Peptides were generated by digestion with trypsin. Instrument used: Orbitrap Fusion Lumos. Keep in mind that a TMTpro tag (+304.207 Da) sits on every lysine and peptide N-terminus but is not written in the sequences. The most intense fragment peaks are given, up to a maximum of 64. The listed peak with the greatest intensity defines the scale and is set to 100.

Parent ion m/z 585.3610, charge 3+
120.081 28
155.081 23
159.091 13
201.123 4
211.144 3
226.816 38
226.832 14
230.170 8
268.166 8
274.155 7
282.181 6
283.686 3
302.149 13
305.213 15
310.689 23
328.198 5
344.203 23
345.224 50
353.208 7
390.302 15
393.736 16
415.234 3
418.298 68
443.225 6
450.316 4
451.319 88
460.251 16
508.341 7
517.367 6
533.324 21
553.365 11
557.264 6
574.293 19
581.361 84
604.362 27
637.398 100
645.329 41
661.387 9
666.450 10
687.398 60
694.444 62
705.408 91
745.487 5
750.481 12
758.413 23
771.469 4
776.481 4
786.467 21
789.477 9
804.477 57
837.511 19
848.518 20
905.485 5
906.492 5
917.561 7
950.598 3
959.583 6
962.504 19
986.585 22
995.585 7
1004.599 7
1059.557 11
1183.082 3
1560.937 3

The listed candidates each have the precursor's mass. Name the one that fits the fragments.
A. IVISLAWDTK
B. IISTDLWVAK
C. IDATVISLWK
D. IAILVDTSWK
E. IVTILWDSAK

Final answer: C, IDATVISLWK. Matching the b and y ions to the spectrum gives 3 for A, 2 for B, 12 for C, 3 for D and 3 for E.

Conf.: 99%
Peak identities:
159.091 → imm W
201.123 → int. TV
305.213 → cleaved tag
310.689 → y2-NH3²⁺
390.302 → a1
418.298 → b1
451.319 → y1
533.324 → b2
604.362 → b3
637.398 → y2
687.398 → b4-H2O
705.408 → b4
750.481 → y3
776.481 → a5
786.467 → b5-H2O
804.477 → b5
837.511 → y4
917.561 → b6
950.598 → y5
986.585 → b7-H2O
1004.599 → b7